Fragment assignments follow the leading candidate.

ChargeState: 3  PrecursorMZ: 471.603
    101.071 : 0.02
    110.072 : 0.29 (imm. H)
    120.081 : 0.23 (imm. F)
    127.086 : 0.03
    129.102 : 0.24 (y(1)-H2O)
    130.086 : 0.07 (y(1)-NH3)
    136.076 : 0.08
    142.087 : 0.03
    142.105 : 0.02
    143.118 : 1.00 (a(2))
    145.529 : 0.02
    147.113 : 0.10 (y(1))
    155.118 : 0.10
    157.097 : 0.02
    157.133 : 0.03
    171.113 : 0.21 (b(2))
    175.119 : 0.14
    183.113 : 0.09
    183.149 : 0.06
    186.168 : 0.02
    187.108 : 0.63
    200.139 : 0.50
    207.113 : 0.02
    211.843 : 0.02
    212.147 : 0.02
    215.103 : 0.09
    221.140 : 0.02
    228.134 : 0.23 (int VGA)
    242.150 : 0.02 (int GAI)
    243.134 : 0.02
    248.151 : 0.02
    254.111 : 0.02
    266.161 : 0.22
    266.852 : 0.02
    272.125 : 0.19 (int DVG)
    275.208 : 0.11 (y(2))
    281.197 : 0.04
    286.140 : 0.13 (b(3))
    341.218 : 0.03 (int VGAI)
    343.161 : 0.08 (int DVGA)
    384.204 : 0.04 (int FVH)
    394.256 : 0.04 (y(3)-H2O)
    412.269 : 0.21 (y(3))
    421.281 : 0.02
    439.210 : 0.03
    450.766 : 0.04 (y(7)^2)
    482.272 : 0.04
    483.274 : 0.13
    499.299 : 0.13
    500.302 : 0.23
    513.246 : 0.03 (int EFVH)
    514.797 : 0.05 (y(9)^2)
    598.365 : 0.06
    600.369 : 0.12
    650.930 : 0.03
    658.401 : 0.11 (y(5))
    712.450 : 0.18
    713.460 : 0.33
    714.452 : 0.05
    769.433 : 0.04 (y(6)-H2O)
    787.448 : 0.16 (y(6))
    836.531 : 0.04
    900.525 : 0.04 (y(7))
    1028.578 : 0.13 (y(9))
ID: GLDVGAIEFVHKK (0.99)
Elemental formula: C65H105N17O18
Share of listed intensity explained: 51%
Protein match: ATP-binding cassette domain-containing protein (FUT82_12465, A0AAE6M8A9)
Position in protein: 383-395
Order not fixed by the main ion series: G1-L2, G5-A6, F9-V10

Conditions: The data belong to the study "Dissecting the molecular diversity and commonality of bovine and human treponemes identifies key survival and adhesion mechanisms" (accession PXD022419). The protease here was trypsin. Measured on Q Exactive.